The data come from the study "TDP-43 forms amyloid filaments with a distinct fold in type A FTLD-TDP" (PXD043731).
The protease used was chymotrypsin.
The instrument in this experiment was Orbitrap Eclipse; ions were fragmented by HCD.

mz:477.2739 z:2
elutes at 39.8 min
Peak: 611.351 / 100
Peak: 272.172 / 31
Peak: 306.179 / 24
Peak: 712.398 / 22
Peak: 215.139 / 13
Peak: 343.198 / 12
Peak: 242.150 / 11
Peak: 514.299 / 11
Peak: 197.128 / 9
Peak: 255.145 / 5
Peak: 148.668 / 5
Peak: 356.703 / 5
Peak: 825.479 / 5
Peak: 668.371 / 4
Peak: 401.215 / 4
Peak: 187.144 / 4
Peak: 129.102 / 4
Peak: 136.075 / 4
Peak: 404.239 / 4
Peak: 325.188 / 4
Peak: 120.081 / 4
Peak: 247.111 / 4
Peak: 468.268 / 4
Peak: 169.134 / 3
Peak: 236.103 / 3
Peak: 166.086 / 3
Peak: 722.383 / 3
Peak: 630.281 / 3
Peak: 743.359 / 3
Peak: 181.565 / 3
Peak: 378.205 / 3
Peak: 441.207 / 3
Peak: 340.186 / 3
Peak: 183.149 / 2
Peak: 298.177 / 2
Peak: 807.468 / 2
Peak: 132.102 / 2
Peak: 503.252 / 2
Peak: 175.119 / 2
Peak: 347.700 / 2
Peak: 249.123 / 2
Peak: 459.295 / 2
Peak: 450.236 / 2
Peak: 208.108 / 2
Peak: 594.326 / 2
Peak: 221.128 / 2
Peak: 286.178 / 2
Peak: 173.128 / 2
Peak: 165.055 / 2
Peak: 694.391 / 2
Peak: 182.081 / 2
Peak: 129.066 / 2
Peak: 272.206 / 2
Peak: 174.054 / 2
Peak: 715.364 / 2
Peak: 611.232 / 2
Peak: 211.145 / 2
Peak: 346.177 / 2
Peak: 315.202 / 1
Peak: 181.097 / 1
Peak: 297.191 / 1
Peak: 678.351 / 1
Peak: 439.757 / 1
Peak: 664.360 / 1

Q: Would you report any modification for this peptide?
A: Negative.

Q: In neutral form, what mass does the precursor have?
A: The m/z less the proton mass (1.00728), all multiplied by 2, is 952.533 Da.

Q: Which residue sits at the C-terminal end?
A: Arginine (R).

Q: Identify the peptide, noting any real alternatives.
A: GALTPLEPR (secure, 99%)

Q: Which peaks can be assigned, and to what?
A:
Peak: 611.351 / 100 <y5>
Peak: 272.172 / 31 <y2>
Peak: 306.179 / 24 <y5^2>
Peak: 712.398 / 22 <y6>
Peak: 215.139 / 13 <LT internal>
Peak: 343.198 / 12 <b4>
Peak: 242.150 / 11 <b3>
Peak: 514.299 / 11 <y4>
Peak: 197.128 / 9 <LT-H2O internal>
Peak: 255.145 / 5 <y2-NH3>
Peak: 148.668 / 5 <n/a>
Peak: 356.703 / 5 <y6^2>
Peak: 825.479 / 5 <y7>
Peak: 668.371 / 4 <n/a>
Peak: 401.215 / 4 <y3>
Peak: 187.144 / 4 <LT-CO internal>
Peak: 129.102 / 4 <n/a>
Peak: 136.075 / 4 <n/a>
Peak: 404.239 / 4 <y7-H2O^2>
Peak: 325.188 / 4 <b4-H2O>
Peak: 120.081 / 4 <n/a>
Peak: 247.111 / 4 <n/a>
Peak: 468.268 / 4 <p-H2O^2>
Peak: 169.134 / 3 <n/a>
Peak: 236.103 / 3 <n/a>
Peak: 166.086 / 3 <n/a>
Peak: 722.383 / 3 <n/a>
Peak: 630.281 / 3 <n/a>
Peak: 743.359 / 3 <n/a>
Peak: 181.565 / 3 <n/a>
Peak: 378.205 / 3 <n/a>
Peak: 441.207 / 3 <n/a>
Peak: 340.186 / 3 <PLE internal>
Peak: 183.149 / 2 <PL-CO internal>
Peak: 298.177 / 2 <n/a>
Peak: 807.468 / 2 <y7-H2O>
Peak: 132.102 / 2 <n/a>
Peak: 503.252 / 2 <n/a>
Peak: 175.119 / 2 <y1>
Peak: 347.700 / 2 <y6-H2O^2>
Peak: 249.123 / 2 <n/a>
Peak: 459.295 / 2 <n/a>
Peak: 450.236 / 2 <n/a>
Peak: 208.108 / 2 <n/a>
Peak: 594.326 / 2 <y5-NH3>
Peak: 221.128 / 2 <n/a>
Peak: 286.178 / 2 <ALT internal>
Peak: 173.128 / 2 <n/a>
Peak: 165.055 / 2 <n/a>
Peak: 694.391 / 2 <y6-H2O>
Peak: 182.081 / 2 <n/a>
Peak: 129.066 / 2 <b2>
Peak: 272.206 / 2 <n/a>
Peak: 174.054 / 2 <n/a>
Peak: 715.364 / 2 <n/a>
Peak: 611.232 / 2 <n/a>
Peak: 211.145 / 2 <PL internal>
Peak: 346.177 / 2 <n/a>
Peak: 315.202 / 1 <a4>
Peak: 181.097 / 1 <n/a>
Peak: 297.191 / 1 <n/a>
Peak: 678.351 / 1 <n/a>
Peak: 439.757 / 1 <y8-H2O^2>
Peak: 664.360 / 1 <b7-H2O>

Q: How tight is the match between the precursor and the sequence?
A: Since the calculated m/z is 477.2744, the error works out to -1.0 ppm.

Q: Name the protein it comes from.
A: AP-3 complex subunit delta-1 (AP3D1, O14617), residues 246 to 254.